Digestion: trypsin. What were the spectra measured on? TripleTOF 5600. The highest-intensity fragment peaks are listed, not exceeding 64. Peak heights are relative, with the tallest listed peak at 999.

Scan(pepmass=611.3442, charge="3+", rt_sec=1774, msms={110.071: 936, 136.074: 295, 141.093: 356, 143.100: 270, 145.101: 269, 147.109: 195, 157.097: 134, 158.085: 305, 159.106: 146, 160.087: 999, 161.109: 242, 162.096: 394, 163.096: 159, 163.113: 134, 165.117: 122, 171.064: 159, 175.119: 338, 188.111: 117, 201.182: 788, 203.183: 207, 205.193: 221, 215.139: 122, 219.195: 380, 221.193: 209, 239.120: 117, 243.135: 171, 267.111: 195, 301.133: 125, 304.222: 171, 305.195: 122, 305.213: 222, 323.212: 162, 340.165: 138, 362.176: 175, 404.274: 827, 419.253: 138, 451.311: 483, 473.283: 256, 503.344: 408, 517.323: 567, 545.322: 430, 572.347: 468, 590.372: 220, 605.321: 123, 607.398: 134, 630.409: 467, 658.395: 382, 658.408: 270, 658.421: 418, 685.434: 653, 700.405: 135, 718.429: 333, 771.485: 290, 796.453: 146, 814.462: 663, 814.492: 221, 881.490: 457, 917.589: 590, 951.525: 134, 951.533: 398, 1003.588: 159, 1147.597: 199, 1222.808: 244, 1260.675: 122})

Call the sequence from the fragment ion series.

Converting the precursor at m/z 611.3442 (3+) to neutral mass gives 1831.011 Da.

y ladder, read from the C-terminal end, beginning with water plus a proton (19.018):
y1 175.119: +156.101 = R
y ion 473.283: +298.164 = an unresolved gap
y ion 572.347: +99.064 = V
y ion 685.434: +113.087 = L/I
y ion 814.492: +129.058 = E
y ion 951.533: +137.041 = H
Subtracting the last y ion from MH+: 880.49 = an unresolved gap

Take a proton (1.007) as the start and read the b series from the N-terminus:
b1 404.274: +403.267 = V with the terminal +304.21
b2 503.344: +99.070 = V
b3 590.372: +87.028 = S
b4 718.429: +128.057 = Q
b5 881.490: +163.061 = Y
b7 1147.597: +266.107 = a gap (could be E + H, in either order)
b8 1260.675: +113.078 = L/I

These steps get as far as (itraq8)-VVSQYHELV<298.164>R, leaving the gaps open. Any L could be I.

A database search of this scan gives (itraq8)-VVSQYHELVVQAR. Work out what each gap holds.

298.164: VQA, 298.164 by calculation
Total: 1831.026 Da calculated, 1831.011 Da from the precursor.

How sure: 0.99
Assignments: 110.071 [imm H]; 404.274 [b1]; 685.434 [y6]; 572.347 [y5]; 881.490 [b5]; 503.344 [b2]; 951.533 [y8]; 175.119 [y1]; 718.429 [b4]; 136.074 [imm Y]; 473.283 [y4]; 814.492 [y7]; 590.372 [b3]; 1147.597 [b7]; 796.453 [y7-H2O]; 1260.675 [b8]